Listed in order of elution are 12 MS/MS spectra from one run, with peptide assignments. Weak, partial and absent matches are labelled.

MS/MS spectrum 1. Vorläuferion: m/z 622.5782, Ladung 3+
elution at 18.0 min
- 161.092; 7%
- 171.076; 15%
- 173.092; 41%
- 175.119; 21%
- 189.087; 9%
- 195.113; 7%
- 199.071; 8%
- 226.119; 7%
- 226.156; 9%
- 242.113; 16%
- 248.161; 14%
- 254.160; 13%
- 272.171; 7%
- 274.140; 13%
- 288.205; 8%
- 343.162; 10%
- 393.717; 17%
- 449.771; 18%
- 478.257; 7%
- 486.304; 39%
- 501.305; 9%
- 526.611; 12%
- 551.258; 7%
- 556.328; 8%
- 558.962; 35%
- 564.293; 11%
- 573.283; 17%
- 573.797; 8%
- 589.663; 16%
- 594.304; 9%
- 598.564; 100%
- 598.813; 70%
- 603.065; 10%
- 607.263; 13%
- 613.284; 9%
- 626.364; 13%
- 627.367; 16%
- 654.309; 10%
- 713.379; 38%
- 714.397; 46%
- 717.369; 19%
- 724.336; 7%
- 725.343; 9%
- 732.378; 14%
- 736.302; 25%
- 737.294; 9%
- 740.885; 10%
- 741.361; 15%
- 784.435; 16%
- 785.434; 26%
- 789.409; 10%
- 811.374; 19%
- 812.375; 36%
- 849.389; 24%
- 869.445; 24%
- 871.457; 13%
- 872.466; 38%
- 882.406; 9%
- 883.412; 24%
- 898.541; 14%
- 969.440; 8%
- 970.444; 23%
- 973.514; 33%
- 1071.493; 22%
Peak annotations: 248.161 = y2; 607.263 = y5; 736.302 = y6; 849.389 = y7; 173.092 = y3-H2O²⁺; 199.071 = b2-H2O; 189.087 = a2
Candidates: {"ESSES(ph)TNTTIEDEDTK": "unlikely, 25%", "ES(ph)SESTNTTIEDEDTK": "unlikely, 20%", "ESS(ph)ESTNTTIEDEDTK": "unlikely, 20%", "ESSESTNT(ph)TIEDEDTK": "unlikely, 10%"}

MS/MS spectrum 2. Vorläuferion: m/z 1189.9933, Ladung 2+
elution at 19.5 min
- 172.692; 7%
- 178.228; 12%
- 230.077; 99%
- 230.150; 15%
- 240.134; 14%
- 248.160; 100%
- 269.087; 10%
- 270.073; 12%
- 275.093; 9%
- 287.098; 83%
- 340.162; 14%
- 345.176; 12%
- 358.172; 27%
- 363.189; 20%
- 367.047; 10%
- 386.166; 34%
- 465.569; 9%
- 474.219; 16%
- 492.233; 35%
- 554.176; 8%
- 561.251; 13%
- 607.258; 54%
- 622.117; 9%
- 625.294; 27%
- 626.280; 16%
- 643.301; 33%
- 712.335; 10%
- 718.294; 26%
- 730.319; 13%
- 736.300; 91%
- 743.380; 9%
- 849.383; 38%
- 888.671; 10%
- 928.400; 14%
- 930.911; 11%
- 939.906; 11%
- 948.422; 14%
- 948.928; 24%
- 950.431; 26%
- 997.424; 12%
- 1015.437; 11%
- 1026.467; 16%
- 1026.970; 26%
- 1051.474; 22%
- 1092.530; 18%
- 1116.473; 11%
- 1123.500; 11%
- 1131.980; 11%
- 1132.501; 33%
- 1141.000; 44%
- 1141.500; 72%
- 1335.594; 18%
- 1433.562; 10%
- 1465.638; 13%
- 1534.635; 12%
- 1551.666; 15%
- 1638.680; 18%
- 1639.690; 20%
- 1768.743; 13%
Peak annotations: 248.160 = y2; 363.189 = y3; 492.233 = y4; 607.258 = y5; 736.300 = y6; 849.383 = y7; 950.431 = y8; 1051.474 = y9; 1433.562 = y12; 230.077 = b2; 287.098 = b3; 386.166 = b4; 643.301 = b6; 230.150 = y2-H2O; 345.176 = y3-H2O; 474.219 = y4-H2O; 718.294 = y6-H2O; 1335.594 = y12-H3PO4; 1551.666 = y14-H3PO4; 1638.680 = y15-H3PO4; 948.422 = y17-H3PO4²⁺; 1026.467 = y19-H3PO4²⁺; 269.087 = b3-H2O; 270.073 = b3-NH3; 625.294 = b6-H2O; 626.280 = b6-NH3; 712.335 = b7-H2O; 928.400 = b9-H2O; 1015.437 = b10-H3PO4; 1116.473 = b11-H3PO4; 358.172 = a4; 1141.000 = precursor-H3PO4²⁺; 948.928 = y17-H3PO4²⁺ M+1; 1026.970 = y19-H3PO4²⁺ M+1; 1141.500 = precursor-H3PO4²⁺ M+1; 1639.690 = y15-H3PO4 M+1
Candidates: {"NDGVKESSES(ph)TNTTIEDEDTK": "possible, 50%", "NDGVKESSEST(ph)NTTIEDEDTK": "unlikely, 30%", "NDGVKES(ph)SESTNTTIEDEDTK": "unlikely, 10%"}
From protein: Calcium/calmodulin-dependent protein kinase type II subunit alpha (Camk2a, P11798)
Protein positions: 324-344

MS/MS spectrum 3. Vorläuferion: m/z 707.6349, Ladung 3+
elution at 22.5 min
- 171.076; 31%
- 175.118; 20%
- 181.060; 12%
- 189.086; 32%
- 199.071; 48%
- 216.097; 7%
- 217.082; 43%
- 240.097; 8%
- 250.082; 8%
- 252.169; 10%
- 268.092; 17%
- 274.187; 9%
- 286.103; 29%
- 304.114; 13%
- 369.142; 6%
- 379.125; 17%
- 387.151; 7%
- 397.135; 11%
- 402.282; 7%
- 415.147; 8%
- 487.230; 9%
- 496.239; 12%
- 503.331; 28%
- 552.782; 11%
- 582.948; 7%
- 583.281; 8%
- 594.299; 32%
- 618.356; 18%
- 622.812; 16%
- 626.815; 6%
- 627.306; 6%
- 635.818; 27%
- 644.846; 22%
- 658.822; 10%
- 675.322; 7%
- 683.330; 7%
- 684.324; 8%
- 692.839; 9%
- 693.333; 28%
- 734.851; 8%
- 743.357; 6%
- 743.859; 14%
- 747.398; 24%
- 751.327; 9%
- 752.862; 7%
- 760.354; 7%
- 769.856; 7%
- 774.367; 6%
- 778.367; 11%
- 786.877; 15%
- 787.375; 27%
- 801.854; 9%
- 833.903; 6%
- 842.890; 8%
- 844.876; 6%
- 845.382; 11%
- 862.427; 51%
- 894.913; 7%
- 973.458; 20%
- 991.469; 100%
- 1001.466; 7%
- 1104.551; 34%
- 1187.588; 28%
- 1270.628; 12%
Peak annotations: 175.118 = y1; 274.187 = y2; 402.282 = y3; 503.331 = y4; 252.169 = y4²⁺; 618.356 = y5; 747.398 = y6; 862.427 = y7; 991.469 = y8; 496.239 = y8²⁺; 1104.551 = y9; 552.782 = y9²⁺; 844.876 = y14²⁺; 217.082 = b2; 304.114 = b3; 973.458 = y8-H2O; 487.230 = y8-H2O²⁺; 1187.588 = y10-H3PO4; 594.299 = y10-H3PO4²⁺; 199.071 = b2-H2O; 286.103 = b3-H2O; 415.147 = b4-H2O; 189.086 = a2; 216.097 = int TN; 845.382 = y14²⁺ M+1
Candidates: {"ESSESTNTT(ph)IEDEDTKVR": "probable, 85%", "ESSES(ph)TNTTIEDEDTKVR": "unlikely, 5%"}
Mods: phosphorylation on T9
Molecular formula: C80H134N23O42P
Calculated monoisotopic mass: 2119.8794 Da
Intensity explained: 58%
Cleavages seen: 12 of 17
From protein: Calcium/calmodulin-dependent protein kinase type II subunit alpha (Camk2a, P11798)
Protein positions: 329-346

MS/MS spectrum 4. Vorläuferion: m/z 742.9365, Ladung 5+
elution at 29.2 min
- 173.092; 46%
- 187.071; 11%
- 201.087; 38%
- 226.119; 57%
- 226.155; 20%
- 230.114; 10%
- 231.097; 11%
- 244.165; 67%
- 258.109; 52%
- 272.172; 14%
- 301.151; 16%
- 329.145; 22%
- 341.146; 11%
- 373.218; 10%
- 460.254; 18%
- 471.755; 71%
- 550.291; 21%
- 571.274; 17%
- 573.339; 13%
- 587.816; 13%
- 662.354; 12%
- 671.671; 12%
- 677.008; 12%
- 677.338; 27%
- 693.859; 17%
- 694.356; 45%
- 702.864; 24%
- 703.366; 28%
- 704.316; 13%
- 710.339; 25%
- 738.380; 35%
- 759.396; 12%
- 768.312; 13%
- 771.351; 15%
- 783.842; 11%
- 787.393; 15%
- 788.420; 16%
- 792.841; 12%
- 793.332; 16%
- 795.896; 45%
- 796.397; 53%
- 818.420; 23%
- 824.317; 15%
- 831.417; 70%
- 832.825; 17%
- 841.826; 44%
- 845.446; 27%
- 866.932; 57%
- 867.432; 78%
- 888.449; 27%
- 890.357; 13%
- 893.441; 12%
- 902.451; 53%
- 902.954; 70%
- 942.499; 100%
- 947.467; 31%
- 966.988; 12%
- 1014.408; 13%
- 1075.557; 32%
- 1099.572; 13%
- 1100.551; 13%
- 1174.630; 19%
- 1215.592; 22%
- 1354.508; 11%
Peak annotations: 244.165 = y2; 818.420 = y7; 947.467 = y8; 1075.557 = y9; 1174.630 = y10; 587.816 = y10²⁺; 702.864 = y12²⁺; 738.380 = y13²⁺; 795.896 = y14²⁺; 831.417 = y15²⁺; 866.932 = y16²⁺; 902.451 = y17²⁺; 677.008 = y19³⁺; 201.087 = b2; 258.109 = b3; 329.145 = b4; 841.826 = b16²⁺; 890.357 = b17²⁺; 226.155 = y2-H2O; 693.859 = y12-H2O²⁺; 694.356 = y12-NH3²⁺; 893.441 = y17-H2O²⁺; 1014.408 = b11-H3PO4; 792.841 = b16-H3PO4²⁺; 832.825 = b16-H2O²⁺; 173.092 = a2; 230.114 = a3; 301.151 = a4; 187.071 = int EG; 226.119 = int PQ; 231.097 = int TE; 571.274 = int PKESE; 677.338 = y19³⁺ M+1; 703.366 = y12²⁺ M+1; 796.397 = y14²⁺ M+1; 867.432 = y16²⁺ M+1; 902.954 = y17²⁺ M+1
Candidates: {"AEGAGTEEEGT(ph)PKESEPQAAADATEVKESTEEKPK": "likely, 65%", "AEGAGT(ph)EEEGTPKESEPQAAADATEVKESTEEKPK": "unlikely, 20%", "AEGAGTEEEGTPKES(ph)EPQAAADATEVKESTEEKPK": "unlikely, 15%"}
From protein: Brain acid soluble protein 1 (Basp1, Q91XV3)
Protein positions: 26-60

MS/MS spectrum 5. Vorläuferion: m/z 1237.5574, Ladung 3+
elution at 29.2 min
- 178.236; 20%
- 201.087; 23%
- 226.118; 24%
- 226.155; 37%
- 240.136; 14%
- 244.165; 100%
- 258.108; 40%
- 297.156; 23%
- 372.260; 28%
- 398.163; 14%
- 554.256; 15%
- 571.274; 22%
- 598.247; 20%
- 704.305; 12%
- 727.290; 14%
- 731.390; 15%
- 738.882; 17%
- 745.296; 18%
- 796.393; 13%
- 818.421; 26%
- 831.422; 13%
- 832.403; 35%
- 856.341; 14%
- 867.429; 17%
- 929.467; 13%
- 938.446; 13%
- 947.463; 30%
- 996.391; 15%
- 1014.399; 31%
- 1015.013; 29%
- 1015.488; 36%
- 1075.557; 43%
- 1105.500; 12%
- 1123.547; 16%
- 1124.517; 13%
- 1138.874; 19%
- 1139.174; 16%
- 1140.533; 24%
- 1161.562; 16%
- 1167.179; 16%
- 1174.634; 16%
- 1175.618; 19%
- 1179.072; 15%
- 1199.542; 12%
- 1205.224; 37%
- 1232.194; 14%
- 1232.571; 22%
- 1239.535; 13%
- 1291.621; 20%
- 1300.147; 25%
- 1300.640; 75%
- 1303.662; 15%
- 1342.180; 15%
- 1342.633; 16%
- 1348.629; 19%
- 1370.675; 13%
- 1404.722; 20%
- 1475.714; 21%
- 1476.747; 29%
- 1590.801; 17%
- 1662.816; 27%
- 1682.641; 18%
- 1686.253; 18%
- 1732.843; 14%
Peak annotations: 244.165 = y2; 372.260 = y3; 731.390 = y6; 818.421 = y7; 947.463 = y8; 1075.557 = y9; 1174.634 = y10; 1303.662 = y11; 1404.722 = y12; 1590.801 = y14; 831.422 = y15²⁺; 1732.843 = y16; 1015.013 = y19²⁺; 1300.147 = y24²⁺; 201.087 = b2; 258.108 = b3; 745.296 = b8; 1682.641 = b16; 226.155 = y2-H2O; 929.467 = y8-H2O; 1179.072 = y22-NH3²⁺; 1291.621 = y24-NH3²⁺; 598.247 = b7-H2O; 727.290 = b8-H2O; 856.341 = b9-H2O; 1014.399 = b11-H3PO4; 1239.535 = b13-H3PO4; 226.118 = int PQ; 297.156 = int PQA; 554.256 = int PQAAAD; 571.274 = int PKESE
Candidates: {"AEGAGTEEEGT(ph)PKESEPQAAADATEVKESTEEKPK": "likely, 70%", "AEGAGT(ph)EEEGTPKESEPQAAADATEVKESTEEKPK": "unlikely, 25%"}
From protein: Brain acid soluble protein 1 (Basp1, Q91XV3)
Protein positions: 26-60

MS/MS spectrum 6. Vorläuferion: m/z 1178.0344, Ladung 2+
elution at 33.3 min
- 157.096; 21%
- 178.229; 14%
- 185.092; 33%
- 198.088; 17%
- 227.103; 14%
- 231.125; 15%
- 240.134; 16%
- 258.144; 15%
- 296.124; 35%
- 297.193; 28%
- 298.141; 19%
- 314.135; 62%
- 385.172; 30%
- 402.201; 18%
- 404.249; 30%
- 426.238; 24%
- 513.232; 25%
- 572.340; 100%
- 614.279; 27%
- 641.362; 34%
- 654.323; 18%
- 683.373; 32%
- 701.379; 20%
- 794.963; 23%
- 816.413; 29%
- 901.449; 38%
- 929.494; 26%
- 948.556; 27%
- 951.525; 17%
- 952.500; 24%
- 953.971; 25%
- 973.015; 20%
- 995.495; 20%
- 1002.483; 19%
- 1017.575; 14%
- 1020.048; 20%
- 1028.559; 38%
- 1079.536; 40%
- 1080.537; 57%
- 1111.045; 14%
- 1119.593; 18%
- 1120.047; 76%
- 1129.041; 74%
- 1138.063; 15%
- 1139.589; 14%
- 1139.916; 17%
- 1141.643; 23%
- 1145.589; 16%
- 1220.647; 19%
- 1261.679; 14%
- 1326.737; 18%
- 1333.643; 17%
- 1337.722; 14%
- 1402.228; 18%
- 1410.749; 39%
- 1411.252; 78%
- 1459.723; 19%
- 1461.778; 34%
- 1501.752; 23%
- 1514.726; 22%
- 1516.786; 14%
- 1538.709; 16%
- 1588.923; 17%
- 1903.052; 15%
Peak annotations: 404.249 = y3; 572.340 = y5; 701.379 = y6; 816.413 = y7; 929.494 = y8; 1028.559 = y9; 1141.643 = y10; 258.144 = y2-H2O; 683.373 = y6-H2O; 198.088 = b3-H2O; 1129.041 = precursor-H3PO4²⁺; 297.193 = int PAK; 298.141 = int EPA
Candidates: {"GSAEGSS(ph)DEEGKLVIDEPAKEK": "possible, 45%", "GS(ph)AEGSSDEEGKLVIDEPAKEK": "unlikely, 25%", "GSAEGS(ph)SDEEGKLVIDEPAKEK": "unlikely, 20%"}
From protein: Hepatoma-derived growth factor (Hdgf, P51859)
Protein positions: 127-148

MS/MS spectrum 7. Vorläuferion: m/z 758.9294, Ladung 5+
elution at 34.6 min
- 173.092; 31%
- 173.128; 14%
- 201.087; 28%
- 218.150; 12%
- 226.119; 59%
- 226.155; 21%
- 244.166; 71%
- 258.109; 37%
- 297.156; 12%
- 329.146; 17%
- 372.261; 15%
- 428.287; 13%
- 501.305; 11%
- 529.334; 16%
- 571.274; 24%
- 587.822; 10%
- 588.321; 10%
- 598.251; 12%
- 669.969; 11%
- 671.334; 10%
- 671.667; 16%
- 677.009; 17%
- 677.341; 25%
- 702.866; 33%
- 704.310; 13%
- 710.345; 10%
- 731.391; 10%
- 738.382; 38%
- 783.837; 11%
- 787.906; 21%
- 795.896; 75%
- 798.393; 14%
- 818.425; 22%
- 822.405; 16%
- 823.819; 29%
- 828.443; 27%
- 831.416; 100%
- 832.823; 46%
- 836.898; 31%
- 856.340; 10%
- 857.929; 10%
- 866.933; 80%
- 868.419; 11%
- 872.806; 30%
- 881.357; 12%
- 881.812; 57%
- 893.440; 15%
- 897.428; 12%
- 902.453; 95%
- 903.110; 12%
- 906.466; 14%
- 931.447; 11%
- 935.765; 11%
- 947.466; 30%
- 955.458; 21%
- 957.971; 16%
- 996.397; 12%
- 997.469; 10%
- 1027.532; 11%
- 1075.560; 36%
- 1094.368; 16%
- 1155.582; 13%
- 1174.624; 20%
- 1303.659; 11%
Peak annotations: 244.166 = y2; 372.261 = y3; 501.305 = y4; 731.391 = y6; 818.425 = y7; 947.466 = y8; 1075.560 = y9; 1174.624 = y10; 587.822 = y10²⁺; 1303.659 = y11; 702.866 = y12²⁺; 738.382 = y13²⁺; 795.896 = y14²⁺; 831.416 = y15²⁺; 866.933 = y16²⁺; 902.453 = y17²⁺; 677.009 = y19³⁺; 201.087 = b2; 258.109 = b3; 329.146 = b4; 881.812 = b16²⁺; 226.155 = y2-H2O; 822.405 = y15-H2O²⁺; 857.929 = y16-H2O²⁺; 893.440 = y17-H2O²⁺; 957.971 = y18-NH3²⁺; 598.251 = b7-H3PO4; 856.340 = b9-H3PO4; 1094.368 = b11-H3PO4; 832.823 = b16-H3PO4²⁺; 872.806 = b16-H2O²⁺; 881.357 = b17-H3PO4²⁺; 173.092 = a2; 226.119 = int PQ; 297.156 = int PQA; 571.274 = int PKESE; 588.321 = y10²⁺ M+1; 677.341 = y19³⁺ M+1
Candidates: {"AEGAGT(ph)EEEGT(ph)PKESEPQAAADATEVKESTEEKPK": "likely, 70%", "AEGAGTEEEGT(ph)PKES(ph)EPQAAADATEVKESTEEKPK": "unlikely, 20%", "AEGAGT(ph)EEEGTPKES(ph)EPQAAADATEVKESTEEKPK": "unlikely, 10%"}
From protein: Brain acid soluble protein 1 (Basp1, Q91XV3)
Protein positions: 26-60

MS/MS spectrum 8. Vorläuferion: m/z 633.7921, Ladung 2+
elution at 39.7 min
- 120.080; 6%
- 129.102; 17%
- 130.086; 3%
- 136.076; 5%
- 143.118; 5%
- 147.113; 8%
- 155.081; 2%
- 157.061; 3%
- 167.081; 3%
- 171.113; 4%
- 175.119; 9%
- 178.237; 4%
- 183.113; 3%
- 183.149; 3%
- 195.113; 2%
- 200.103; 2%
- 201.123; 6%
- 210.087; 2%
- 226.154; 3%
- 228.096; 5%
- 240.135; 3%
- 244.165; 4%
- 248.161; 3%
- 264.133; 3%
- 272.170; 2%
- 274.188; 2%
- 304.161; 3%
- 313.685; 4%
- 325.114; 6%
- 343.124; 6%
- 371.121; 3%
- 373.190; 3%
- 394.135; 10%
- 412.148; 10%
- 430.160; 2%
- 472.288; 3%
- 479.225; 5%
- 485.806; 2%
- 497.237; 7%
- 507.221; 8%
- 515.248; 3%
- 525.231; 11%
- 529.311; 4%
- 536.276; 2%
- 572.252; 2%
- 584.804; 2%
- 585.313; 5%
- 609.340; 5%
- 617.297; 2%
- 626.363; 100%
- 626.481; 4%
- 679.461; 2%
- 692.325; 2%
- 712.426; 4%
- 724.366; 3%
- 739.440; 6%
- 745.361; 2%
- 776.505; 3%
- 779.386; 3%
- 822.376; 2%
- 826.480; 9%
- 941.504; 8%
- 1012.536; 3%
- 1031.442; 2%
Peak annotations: 175.119 = y1; 472.288 = y4; 529.311 = y5; 626.363 = y6; 313.685 = y6²⁺; 739.440 = y7; 826.480 = y8; 941.504 = y9; 1012.536 = y10; 609.340 = y6-NH3; 157.061 = b2-H3PO4; 228.096 = b3-H3PO4; 343.124 = b4-H3PO4; 430.160 = b5-H3PO4; 584.804 = precursor-H3PO4²⁺; 155.081 = int PG; 183.113 = int SL-H2O; 201.123 = int SL
Candidates: {"S(ph)SADSLPGPISR": "possible, 60%", "SS(ph)ADSLPGPISR": "possible, 40%"}
From protein: Nuclear receptor coactivator 5 (Ncoa5, Q91W39)
Protein positions: 377-388

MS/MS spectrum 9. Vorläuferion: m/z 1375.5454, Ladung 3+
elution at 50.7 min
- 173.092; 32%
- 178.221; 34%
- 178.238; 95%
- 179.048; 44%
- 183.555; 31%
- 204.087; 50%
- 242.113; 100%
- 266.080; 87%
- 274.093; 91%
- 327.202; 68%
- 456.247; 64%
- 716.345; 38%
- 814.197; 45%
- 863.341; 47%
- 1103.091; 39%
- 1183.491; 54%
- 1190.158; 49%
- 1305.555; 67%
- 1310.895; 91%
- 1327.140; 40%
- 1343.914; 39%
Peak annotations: no assignments
Candidates: not identified

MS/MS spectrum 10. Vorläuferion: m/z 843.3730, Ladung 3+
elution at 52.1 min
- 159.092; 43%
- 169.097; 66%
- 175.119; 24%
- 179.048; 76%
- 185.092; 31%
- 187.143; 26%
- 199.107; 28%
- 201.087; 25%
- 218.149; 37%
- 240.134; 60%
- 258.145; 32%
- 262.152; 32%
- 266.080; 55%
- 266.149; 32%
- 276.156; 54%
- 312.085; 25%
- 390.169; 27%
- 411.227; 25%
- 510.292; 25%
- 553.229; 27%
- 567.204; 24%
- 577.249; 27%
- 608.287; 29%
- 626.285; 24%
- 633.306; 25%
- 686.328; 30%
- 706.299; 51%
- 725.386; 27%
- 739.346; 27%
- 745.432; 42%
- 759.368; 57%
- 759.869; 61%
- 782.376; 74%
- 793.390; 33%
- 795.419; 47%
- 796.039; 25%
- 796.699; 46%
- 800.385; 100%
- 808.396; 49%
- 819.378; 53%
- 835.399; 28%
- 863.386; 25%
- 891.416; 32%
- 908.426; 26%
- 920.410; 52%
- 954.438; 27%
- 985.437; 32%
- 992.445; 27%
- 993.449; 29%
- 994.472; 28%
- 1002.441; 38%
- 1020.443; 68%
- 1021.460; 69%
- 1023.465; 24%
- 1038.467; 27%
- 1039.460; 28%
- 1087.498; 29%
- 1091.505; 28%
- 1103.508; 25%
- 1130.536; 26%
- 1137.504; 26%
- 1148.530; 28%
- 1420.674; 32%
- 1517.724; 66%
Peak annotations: 218.149 = y2; 577.249 = y5; 706.299 = y6; 819.378 = y7; 920.410 = y8; 1021.460 = y9; 258.145 = b3; 954.438 = y18-H3PO4²⁺; 1038.467 = y20-H3PO4²⁺; 240.134 = b3-H2O
Candidates: {"GSLPPAALESSDS(ph)TNTTIEDEDAK": "unlikely, 35%", "GSLPPAALES(ph)SDSTNTTIEDEDAK": "unlikely, 25%", "GSLPPAALESS(ph)DSTNTTIEDEDAK": "unlikely, 20%", "GSLPPAALESSDST(ph)NTTIEDEDAK": "unlikely, 10%"}
From protein: calcium/calmodulin-dependent protein kinase (Camk2b, Q5SVI1)
Protein positions: 346-369

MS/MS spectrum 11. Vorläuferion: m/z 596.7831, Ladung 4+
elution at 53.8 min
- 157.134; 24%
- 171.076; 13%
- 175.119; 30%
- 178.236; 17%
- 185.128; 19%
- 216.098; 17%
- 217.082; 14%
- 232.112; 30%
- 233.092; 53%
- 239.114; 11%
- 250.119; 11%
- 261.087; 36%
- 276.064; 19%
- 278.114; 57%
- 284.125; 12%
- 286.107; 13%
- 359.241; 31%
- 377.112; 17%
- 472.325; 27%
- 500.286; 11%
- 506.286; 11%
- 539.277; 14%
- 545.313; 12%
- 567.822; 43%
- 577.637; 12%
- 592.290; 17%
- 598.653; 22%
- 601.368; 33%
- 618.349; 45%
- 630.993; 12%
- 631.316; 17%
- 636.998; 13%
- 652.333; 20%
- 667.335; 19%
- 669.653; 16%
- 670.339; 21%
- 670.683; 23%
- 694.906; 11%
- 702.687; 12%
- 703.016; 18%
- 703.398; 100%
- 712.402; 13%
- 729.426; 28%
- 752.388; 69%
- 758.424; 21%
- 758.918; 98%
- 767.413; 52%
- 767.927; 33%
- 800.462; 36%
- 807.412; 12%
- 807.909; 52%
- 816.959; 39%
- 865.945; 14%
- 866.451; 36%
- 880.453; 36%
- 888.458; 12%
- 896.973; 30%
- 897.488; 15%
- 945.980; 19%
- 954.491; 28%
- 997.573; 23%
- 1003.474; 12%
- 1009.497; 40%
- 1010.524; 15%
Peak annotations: 175.119 = y1; 359.241 = y3; 472.325 = y4; 601.368 = y5; 729.426 = y6; 800.462 = y7; 667.335 = y11²⁺; 752.388 = y13²⁺; 865.945 = y15²⁺; 577.637 = y15³⁺; 1003.474 = y17²⁺; 278.114 = b2; 712.402 = y6-NH3; 997.573 = y9-H3PO4; 539.277 = y9-H2O²⁺; 567.822 = y10-H3PO4²⁺; 618.349 = y11-H3PO4²⁺; 703.398 = y13-H3PO4²⁺; 807.412 = y14-H2O²⁺; 807.909 = y14-NH3²⁺; 816.959 = y15-H3PO4²⁺; 896.973 = y16-H3PO4²⁺; 954.491 = y17-H3PO4²⁺; 261.087 = b2-NH3; 250.119 = a2; 157.134 = int LA-CO; 185.128 = int LA; 216.098 = int NT; 217.082 = int TD; 239.114 = int TH; 276.064 = int DC(cam); 377.112 = int TDC(cam)
Candidates: {"YNTDC(cam)VQGLTHS(ph)KAQEILAR": "confident, 98%"}
Mods: carbamidomethylation on C5 and phosphorylation on S12
Molecular formula: C97H159N30O36PS
Calculated monoisotopic mass: 2383.0992 Da
Intensity explained: 55%
Cleavages seen: 11 of 19
From protein: Sodium/potassium-transporting ATPase subunit alpha-3 (Atp1a3, Q6PIC6)
Protein positions: 45-64

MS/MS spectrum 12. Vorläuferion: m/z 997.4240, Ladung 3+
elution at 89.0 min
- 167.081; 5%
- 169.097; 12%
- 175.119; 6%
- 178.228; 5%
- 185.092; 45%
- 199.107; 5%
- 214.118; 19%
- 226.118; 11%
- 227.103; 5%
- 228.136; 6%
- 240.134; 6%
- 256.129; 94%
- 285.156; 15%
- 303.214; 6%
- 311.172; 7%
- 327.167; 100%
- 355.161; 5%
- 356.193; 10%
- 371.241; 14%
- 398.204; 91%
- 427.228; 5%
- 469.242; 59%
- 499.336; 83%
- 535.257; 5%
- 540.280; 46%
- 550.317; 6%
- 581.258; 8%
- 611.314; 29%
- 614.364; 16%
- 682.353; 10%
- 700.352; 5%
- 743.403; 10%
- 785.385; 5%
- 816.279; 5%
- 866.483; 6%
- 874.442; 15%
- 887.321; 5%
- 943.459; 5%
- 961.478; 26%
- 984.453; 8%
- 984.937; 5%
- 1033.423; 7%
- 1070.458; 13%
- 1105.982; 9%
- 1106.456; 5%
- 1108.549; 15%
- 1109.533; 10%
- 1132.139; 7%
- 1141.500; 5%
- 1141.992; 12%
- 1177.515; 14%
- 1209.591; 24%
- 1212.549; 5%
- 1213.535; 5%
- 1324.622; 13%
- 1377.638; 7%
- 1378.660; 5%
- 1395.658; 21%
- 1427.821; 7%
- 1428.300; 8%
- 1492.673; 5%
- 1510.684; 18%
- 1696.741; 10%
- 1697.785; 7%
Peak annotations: 303.214 = y2; 499.336 = y4; 614.364 = y5; 743.403 = y6; 874.442 = y7; 961.478 = y8; 1108.549 = y9; 1209.591 = y10; 1324.622 = y11; 1395.658 = y12; 1510.684 = y13; 1033.423 = y17²⁺; 185.092 = b2; 256.129 = b3; 327.167 = b4; 398.204 = b5; 469.242 = b6; 540.280 = b7; 611.314 = b8; 682.353 = b9; 943.459 = y8-H2O; 1377.638 = y12-H2O; 1492.673 = y13-H2O; 1070.458 = y19-H3PO4²⁺; 1105.982 = y20-H3PO4²⁺; 1141.500 = y21-H3PO4²⁺; 167.081 = b2-H2O; 228.136 = a3; 214.118 = int AAA; 285.156 = int AAAA
Candidates: {"(ac)-AAAAAAAAAAGDS(ph)DSWDADTFSMEDPVRK": "possible, 60%", "(ac)-AAAAAAAAAAGDSDS(ph)WDADTFSMEDPVRK": "unlikely, 35%"}

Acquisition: Sampled organism(s): Mus musculus. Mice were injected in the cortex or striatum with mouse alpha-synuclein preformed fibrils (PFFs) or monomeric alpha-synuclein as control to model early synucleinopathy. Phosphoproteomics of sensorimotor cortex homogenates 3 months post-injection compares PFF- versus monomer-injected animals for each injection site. Sample details: strain: C57; material: sensorimotor cortex homogenate; treatment: alpha-synuclein preformed fibrils; time: 3 months post-injection; extract: phosphopeptide enrichment (PolyMAC). Enzymatic digestion was performed using trypsin. The peptide ions were fragmented by HCD; the mass spectrometer was Orbitrap Fusion Lumos.